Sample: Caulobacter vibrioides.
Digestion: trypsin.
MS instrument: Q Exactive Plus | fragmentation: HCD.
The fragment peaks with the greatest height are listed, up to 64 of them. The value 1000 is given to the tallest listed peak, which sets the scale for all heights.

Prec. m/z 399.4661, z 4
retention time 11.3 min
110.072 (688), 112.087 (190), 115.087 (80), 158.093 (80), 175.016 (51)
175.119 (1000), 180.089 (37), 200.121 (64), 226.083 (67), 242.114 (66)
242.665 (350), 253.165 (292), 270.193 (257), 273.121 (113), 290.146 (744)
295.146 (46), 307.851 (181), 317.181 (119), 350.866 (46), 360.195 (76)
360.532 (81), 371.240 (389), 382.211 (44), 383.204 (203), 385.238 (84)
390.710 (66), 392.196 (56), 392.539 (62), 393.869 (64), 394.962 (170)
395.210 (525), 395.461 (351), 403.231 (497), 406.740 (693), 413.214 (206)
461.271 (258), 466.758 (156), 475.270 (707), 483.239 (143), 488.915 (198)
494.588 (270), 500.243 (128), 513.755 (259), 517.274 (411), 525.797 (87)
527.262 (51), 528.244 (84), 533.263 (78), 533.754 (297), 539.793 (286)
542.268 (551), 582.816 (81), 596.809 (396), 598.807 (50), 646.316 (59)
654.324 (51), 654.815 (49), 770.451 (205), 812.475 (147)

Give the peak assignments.
- y1 +R, 175.119
- y2 +D, 290.146
- y3 +L, 403.231
- y4 +N, 517.274
- y5 +E, 646.316
- y6(2+) +H, 392.196
- y8(2+) +SR, 513.755
- y9(2+) +G, 542.268
- y10(2+) +L, 598.807
- y12(3+) +RE, 494.588
- b2 +IR, 270.193
- b3(2+) +E, 200.121
- b7, 812.475
- b7(2+), 406.740
- b8(2+) +H, 475.270
- b8(3+), 317.181
- b9(2+) +E, 539.793
- b9(3+), 360.195
- b10(2+) +N, 596.809
- y1-NH3, 158.093
- y2-NH3, 273.121
- y4-NH3, 500.243
- y9-H2O(2+), 533.263
- y9-NH3(2+), 533.754
- y11-H2O(2+), 654.324
- y11-NH3(2+), 654.815
- b2-NH3, 253.165
- b3-NH3, 382.211
- b8-NH3(2+), 466.758
- a3, 371.240
- prec-H2O(4+), 394.962
- prec-NH3(4+), 395.210
- imm(H), 110.072
- imm(R-NH3), 112.087
- b9(3+) isotope, 360.532
- prec-NH3(4+) isotope, 395.461

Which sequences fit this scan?
* IRELGSRHENLDR, 99%

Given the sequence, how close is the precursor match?
The deviation from the calculated m/z of 399.4657 is +1.1 ppm.